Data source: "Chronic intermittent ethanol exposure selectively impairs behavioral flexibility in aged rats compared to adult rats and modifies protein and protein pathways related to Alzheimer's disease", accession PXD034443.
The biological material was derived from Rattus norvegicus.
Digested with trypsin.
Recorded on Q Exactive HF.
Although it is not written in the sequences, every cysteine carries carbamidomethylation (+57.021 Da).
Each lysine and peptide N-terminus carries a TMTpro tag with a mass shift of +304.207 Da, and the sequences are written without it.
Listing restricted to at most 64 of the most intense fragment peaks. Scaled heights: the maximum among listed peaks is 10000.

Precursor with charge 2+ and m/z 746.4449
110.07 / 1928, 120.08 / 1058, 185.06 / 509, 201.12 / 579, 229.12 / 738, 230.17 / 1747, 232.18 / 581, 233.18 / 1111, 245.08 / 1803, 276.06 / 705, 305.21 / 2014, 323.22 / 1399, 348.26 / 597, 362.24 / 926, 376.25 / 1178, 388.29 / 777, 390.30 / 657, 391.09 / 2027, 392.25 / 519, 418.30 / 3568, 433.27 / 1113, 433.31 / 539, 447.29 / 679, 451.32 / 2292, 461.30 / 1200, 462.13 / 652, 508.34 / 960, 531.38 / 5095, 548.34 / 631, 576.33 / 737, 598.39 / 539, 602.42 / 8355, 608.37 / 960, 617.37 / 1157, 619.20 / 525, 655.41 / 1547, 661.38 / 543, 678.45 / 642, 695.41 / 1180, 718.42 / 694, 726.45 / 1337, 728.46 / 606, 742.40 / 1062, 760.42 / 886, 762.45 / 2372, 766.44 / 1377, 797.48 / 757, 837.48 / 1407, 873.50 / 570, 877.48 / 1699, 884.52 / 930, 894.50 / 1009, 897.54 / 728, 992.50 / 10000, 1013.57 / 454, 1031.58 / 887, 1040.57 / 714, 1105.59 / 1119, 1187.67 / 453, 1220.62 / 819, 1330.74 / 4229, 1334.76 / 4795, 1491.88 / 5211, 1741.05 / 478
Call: GVFSAAGFK
Confidence: 0.99
Elemental formula: C58[13C]14H112N12[15N]4O17 | Precursor error: +0.7 ppm | Backbone bonds with an ion: 8 of 8 | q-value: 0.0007 | From protein: Aspartate aminotransferase, cytoplasmic (Got1, P13221) | Organism: Rattus norvegicus | Neutral mass: 1490.875 Da | Termini: one end was not made by the enzyme | Stretches of unproven order: none
Fragment ions: 451.32 (y1); 598.39 (y2); 655.41 (y3); 726.45 (y4); 797.48 (y5); 884.52 (y6); 1031.58 (y7); 362.24 (b1); 461.30 (b2); 608.37 (b3); 695.41 (b4); 766.44 (b5); 837.48 (b6); 894.50 (b7); 1013.57 (y7-H2O); 433.31 (a2); 1491.88 (p); 120.08 (immonium F); 305.21 (whole tag)